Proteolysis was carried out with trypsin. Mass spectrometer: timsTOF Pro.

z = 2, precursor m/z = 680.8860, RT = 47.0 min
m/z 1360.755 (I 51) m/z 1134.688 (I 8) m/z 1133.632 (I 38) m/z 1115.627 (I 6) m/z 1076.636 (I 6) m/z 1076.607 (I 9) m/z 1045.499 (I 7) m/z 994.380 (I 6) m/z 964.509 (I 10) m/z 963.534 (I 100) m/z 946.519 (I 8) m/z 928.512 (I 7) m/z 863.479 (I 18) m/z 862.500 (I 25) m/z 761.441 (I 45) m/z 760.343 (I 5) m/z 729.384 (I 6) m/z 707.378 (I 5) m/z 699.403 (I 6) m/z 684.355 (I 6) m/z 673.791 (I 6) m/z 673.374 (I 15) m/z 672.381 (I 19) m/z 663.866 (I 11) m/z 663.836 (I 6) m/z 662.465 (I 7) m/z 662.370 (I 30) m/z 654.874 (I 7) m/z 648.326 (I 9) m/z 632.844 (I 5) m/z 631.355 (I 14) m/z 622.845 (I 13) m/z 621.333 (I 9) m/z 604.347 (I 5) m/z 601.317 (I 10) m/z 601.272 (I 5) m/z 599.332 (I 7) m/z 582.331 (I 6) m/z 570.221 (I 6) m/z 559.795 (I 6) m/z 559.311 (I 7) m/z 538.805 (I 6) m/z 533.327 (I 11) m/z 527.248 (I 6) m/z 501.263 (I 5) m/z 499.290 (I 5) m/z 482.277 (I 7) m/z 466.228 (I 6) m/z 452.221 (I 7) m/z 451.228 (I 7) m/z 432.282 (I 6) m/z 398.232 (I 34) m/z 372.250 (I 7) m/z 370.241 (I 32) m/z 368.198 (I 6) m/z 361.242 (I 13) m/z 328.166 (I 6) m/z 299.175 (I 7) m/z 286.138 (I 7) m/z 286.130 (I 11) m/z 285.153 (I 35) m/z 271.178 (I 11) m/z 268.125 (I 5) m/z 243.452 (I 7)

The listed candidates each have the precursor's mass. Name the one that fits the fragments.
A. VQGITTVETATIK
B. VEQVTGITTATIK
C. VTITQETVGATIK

A fits best. Compare the matched b and y ions: 16 for A, 4 for B and 4 for C.

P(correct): 99%
Fragment annotation: {"361.24": "y3 +TIK", "432.28": "y4 +A", "533.33": "y5 +T", "662.37": "y6 +E", "761.44": "y7 +V", "862.50": "y8 +T", "963.53": "y9 +T", "482.28": "y9++", "1076.61": "y10 +I", "538.81": "y10++", "1133.63": "y11 +G", "631.36": "y12++ +Q", "285.15": "b3 +VQG", "398.23": "b4 +I", "499.29": "b5 +T", "699.40": "b7 +TV", "946.52": "y9-NH3", "1115.63": "y11-H2O", "622.85": "y12-NH3++", "268.13": "b3-NH3", "582.33": "b6-H2O", "370.24": "a4", "672.38": "precursor-NH3++"}